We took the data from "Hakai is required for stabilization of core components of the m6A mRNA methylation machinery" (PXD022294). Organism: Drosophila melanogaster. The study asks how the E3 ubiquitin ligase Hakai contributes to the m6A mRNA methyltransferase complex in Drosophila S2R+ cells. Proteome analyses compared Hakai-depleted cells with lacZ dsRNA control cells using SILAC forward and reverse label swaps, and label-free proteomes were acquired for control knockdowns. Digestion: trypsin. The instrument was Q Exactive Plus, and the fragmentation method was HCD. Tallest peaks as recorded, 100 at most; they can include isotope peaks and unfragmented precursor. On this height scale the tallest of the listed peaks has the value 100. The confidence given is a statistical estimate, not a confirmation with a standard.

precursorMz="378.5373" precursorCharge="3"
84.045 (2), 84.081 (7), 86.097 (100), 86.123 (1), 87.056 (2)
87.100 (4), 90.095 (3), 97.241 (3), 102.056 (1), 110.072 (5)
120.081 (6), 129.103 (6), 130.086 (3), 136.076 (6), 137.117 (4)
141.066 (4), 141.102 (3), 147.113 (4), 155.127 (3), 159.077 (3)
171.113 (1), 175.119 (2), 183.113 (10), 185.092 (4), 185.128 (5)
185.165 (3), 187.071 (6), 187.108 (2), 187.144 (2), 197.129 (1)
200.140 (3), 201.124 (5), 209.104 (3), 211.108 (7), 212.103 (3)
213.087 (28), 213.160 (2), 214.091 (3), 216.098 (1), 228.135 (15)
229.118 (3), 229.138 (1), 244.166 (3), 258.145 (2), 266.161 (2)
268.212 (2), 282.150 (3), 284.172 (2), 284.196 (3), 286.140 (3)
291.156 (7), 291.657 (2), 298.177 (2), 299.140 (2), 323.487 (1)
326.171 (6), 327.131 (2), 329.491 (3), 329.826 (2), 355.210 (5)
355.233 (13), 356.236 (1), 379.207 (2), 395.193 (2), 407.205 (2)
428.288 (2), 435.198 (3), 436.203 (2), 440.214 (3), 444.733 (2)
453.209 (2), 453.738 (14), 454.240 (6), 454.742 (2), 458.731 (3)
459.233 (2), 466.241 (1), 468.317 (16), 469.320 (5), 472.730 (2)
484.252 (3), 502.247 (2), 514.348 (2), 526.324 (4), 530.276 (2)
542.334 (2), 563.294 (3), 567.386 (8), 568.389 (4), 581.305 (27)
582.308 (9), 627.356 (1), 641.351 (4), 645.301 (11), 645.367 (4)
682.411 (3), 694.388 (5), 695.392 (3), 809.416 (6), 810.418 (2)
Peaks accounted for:
* 84.045 = immonium E-H2O
* 84.081 = immonium K-NH3
* 86.097 = immonium L/I
* 87.056 = immonium N
* 87.100 = immonium L/I iso1
* 102.056 = immonium E
* 110.072 = immonium H
* 129.103 = y1-H2O
* 130.086 = y1-NH3
* 147.113 = y1
* 185.092 = internal PD-CO
* 200.140 = a2
* 201.124 = internal DI-CO
* 209.104 = internal AH
* 211.108 = b2-NH3
* 212.103 = internal NP
* 213.087 = internal PD
* 214.091 = internal PD iso1
* 228.135 = b2
* 229.118 = internal DI
* 229.138 = b2 iso1
* 266.161 = y2-H2O
* 282.150 = y5-H2O++
* 284.172 = y2
* 291.156 = y5++
* 291.657 = y5++ iso1
* 326.171 = internal PDI
* 327.131 = internal NPD
* 355.210 = y3
* 435.198 = internal PEAH
* 436.203 = internal PEAH iso1
* 440.214 = b4
* 444.733 = y8-H2O++
* 453.738 = y8++
* 454.240 = y8++ iso1
* 454.742 = y8++ iso2
* 466.241 = y4-H2O
* 484.252 = y4
* 502.247 = y9-NH3++
* 563.294 = y5-H2O
* 581.305 = y5
* 582.308 = y5 iso1
* 694.388 = y6
* 695.392 = y6 iso1
* 809.416 = y7
* 810.418 = y7 iso1
Candidates, best first:
#1 INPDIPEAHK, probability 99%
Mods: none; Formula: C50H80N14O16; Calculated mass: 1132.5877 Da; Share of listed intensity explained: 64%; Bond coverage: 8 of 9; Protein match: Replication protein A 70 kDa DNA-binding subunit (RPA1, Q24492); Residues: 386-395; Taxon: Drosophila melanogaster; Observed mass: 1132.590 Da; Order not shown by the fragments: I1-N2